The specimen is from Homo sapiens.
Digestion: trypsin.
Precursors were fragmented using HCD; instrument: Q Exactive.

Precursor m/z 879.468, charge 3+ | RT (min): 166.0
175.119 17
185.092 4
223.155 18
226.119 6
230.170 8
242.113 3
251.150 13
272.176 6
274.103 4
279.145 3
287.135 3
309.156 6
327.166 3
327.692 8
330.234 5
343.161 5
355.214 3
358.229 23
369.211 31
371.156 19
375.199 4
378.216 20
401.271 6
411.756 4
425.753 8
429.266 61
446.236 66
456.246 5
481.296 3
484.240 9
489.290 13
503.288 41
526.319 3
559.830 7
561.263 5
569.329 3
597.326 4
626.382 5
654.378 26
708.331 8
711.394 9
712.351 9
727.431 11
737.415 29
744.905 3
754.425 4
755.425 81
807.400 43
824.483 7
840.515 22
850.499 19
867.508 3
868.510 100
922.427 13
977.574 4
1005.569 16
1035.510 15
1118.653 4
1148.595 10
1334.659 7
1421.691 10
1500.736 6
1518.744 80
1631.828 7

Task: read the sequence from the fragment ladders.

Neutral precursor mass: 2635.382 Da, from m/z 879.468 at charge 3+.

y series, read from the C-terminus, starting from water plus a proton (19.018):
y1 175.119: +156.101 = R
y3 375.199: +200.080 = a gap consistent with A + E
y4 446.236: +71.037 = A
y5 561.263: +115.027 = D
y6 708.331: +147.068 = F
y7 807.400: +99.069 = V
y8 922.427: +115.027 = D
y9 1035.510: +113.083 = L/I
y10 1148.595: +113.085 = L/I
y? 1334.659: +186.064 = a gap consistent with W, or A + D, or E + G
y? 1421.691: +87.032 = S
y? 1518.744: +97.053 = P
y? 1631.828: +113.084 = L/I
Remaining mass between the last y ion and MH+: 1004.56 = an open gap

b ions, from the N-terminus, starting at a proton (1.007):
b1 358.229: +357.222 = Q with the terminal +229.16
b2 429.266: +71.037 = A
b3 526.319: +97.053 = P
b4 654.378: +128.059 = Q
b5 755.425: +101.047 = T
b6 868.510: +113.085 = L/I
b7 1005.569: +137.059 = H
b8 1118.653: +113.084 = L/I

So far the sequence reads [TMT6plex]-QAPQTLHLPS{186.064}LLDVFDA{200.080}R, with masses in place of the unread parts. Leu and Ile weigh the same, so both are written L.

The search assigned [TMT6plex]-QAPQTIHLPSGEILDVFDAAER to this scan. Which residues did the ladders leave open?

GE accounts for the 186.064 gap (calc. 186.064).
AE accounts for the 200.080 gap (calc. 200.080).
Its calculated mass is 2635.381 Da, and the precursor gives 2635.382.

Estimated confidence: 99%
Fragment ions:
| m/z | ion |
|---|---|
| 868.510 | b6 |
| 755.425 | b5 |
| 1518.744 | y14 |
| 446.236 | y4 |
| 429.266 | b2 |
| 807.400 | y7 |
| 503.288 | b7^2 |
| 737.415 | b5-H2O |
| 654.378 | b4 |
| 358.229 | b1 |
| 840.515 | a6 |
| 371.156 | internal PSGE |
| 850.499 | b6-H2O |
| 223.155 | internal IH-CO |
| 175.119 | y1 |
| 1005.569 | b7 |
| 1035.510 | y9 |
| 922.427 | y8 |
| 251.150 | internal IH |
| 727.431 | a5 |
| 1148.595 | y10 |
| 1421.691 | y13 |
| 484.240 | internal PSGEI |
| 230.170 | intact tag |
| 708.331 | y6 |
| 1334.659 | y12 |
| 559.830 | b8^2 |
| 1631.828 | y15 |
| 309.156 | internal PQT-H2O |
| 401.271 | a2 |
| 226.119 | internal PQ |
| 1500.736 | y14-H2O |
| 330.234 | a1 |
| 561.263 | y5 |
| 626.382 | a4 |
| 977.574 | a7 |
| 1118.653 | b8 |
| 185.092 | internal PS |
| 597.326 | internal PSGEIL |
| 375.199 | y3 |
| 274.103 | internal SGE |
| 242.113 | internal PSG |
| 744.905 | b12^2 |
| 327.166 | internal PQT |
| 287.135 | y2-NH3 |
| 526.319 | b3 |